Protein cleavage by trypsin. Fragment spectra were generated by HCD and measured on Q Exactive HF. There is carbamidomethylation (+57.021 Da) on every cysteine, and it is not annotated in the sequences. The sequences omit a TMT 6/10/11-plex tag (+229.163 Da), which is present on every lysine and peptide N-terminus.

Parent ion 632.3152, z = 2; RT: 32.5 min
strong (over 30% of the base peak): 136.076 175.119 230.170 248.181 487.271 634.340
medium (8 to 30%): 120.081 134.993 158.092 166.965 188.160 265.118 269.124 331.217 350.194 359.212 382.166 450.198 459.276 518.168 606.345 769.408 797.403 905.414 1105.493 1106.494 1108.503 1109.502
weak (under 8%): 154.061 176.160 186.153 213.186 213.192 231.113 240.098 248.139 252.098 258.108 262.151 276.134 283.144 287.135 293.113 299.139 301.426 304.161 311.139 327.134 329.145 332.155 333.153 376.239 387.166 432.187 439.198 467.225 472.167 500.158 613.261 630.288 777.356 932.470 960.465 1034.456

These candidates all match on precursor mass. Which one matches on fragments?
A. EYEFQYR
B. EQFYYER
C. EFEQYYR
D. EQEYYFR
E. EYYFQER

Option B. Ion types: b and y; matched: 3 for A, 11 for B, 3 for C, 5 for D and 5 for E.

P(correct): 99%
Identified fragments:
175.119,y1
304.161,y2
467.225,y3
630.288,y4
777.356,y5
905.414,y6
359.212,b1
487.271,b2
634.340,b3
797.403,b4
960.465,b5
158.092,y1-NH3
287.135,y2-NH3
450.198,y3-NH3
613.261,y4-NH3
331.217,a1
459.276,a2
606.345,a3
769.408,a4
932.470,a5
248.139,internal QF-CO
265.118,internal YE-CO
276.134,internal QF
283.144,internal FY-CO
293.113,internal YE
299.139,internal YY-CO
311.139,internal FY
327.134,internal YY
439.198,internal QFY
120.081,imm F
136.076,imm Y
230.170,tag ion